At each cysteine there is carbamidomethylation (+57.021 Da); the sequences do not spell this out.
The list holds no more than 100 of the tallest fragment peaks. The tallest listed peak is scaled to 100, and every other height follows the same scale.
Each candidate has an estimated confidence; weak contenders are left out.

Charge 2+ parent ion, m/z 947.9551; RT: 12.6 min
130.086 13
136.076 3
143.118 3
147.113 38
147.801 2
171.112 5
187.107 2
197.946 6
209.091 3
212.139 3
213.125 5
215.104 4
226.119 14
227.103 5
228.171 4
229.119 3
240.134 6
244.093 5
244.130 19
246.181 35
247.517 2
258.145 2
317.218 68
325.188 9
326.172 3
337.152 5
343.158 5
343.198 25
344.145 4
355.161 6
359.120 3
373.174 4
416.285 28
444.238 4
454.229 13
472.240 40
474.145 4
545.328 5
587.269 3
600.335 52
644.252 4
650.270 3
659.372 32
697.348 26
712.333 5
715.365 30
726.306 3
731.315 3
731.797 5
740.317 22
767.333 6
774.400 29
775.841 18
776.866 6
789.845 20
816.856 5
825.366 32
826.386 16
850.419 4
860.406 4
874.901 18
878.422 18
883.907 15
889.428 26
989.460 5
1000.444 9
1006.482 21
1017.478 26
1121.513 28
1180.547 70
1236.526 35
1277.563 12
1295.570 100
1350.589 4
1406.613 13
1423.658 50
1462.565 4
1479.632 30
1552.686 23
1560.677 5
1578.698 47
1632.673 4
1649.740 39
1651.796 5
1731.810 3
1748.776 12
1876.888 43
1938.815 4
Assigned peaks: 147.11 [y1], 246.18 [y2], 317.22 [y3], 416.29 [y4], 545.33 [y5], 659.37 [y6], 774.40 [y7], 889.43 [y8], 1017.48 [y9], 1180.55 [y10], 1295.57 [y11], 1423.66 [y12], 712.33 [y12^2], 1552.69 [y13], 776.87 [y13^2], 1651.80 [y14], 826.39 [y14^2], 883.91 [y15^2], 244.13 [b2], 343.20 [b3], 472.24 [b4], 600.34 [b5], 715.37 [b6], 878.42 [b7], 1006.48 [b8], 1121.51 [b9], 1236.53 [b10], 1350.59 [b11], 1479.63 [b12], 740.32 [b12^2], 1578.70 [b13], 789.85 [b13^2], 1649.74 [b14], 825.37 [b14^2], 1748.78 [b15], 874.90 [b15^2], 130.09 [y1-NH3], 228.17 [y2-H2O], 1000.44 [y9-NH3], 1277.56 [y11-H2O], 226.12 [b2-H2O], 227.10 [b2-NH3], 325.19 [b3-H2O], 326.17 [b3-NH3], 454.23 [b4-H2O], 697.35 [b6-H2O], 860.41 [b7-H2O], 989.46 [b8-NH3], 731.32 [b12-H2O^2], 731.80 [b12-NH3^2], 1560.68 [b13-H2O], 1632.67 [b14-NH3], 816.86 [b14-NH3^2], 143.12 [VA-CO internal], 171.11 [VA internal], 187.11 [DV-CO internal], 215.10 [DV internal], 229.12 [VE internal], 240.13 [EK-H2O internal], 244.09 [QD internal], 258.15 [EK internal], 343.16 [NEV internal], 344.15 [DVE internal], 355.16 [EKD-H2O internal], 359.12 [QDD internal], 373.17 [EKD internal], 474.15 [DDNE internal], 136.08 [immonium Y]
Putative peptide: KDVEKDYQDDNEVAVK (prob. 0.99)
Modified residues: none
Theoretical neutral mass: 1893.8956 Da
Order not shown by the fragments: none

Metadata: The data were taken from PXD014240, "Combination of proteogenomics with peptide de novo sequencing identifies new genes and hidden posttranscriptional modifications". The sample comes from Sordaria macrospora. Recorded for this sample: strain: R19027 (wild type); genotype: wild type; genome: PRJNA391581; material: mycelium; time: 7 days; medium: BMM liquid medium; method: trypsin digestion, pH 8. Enzymatic digestion was performed using trypsin.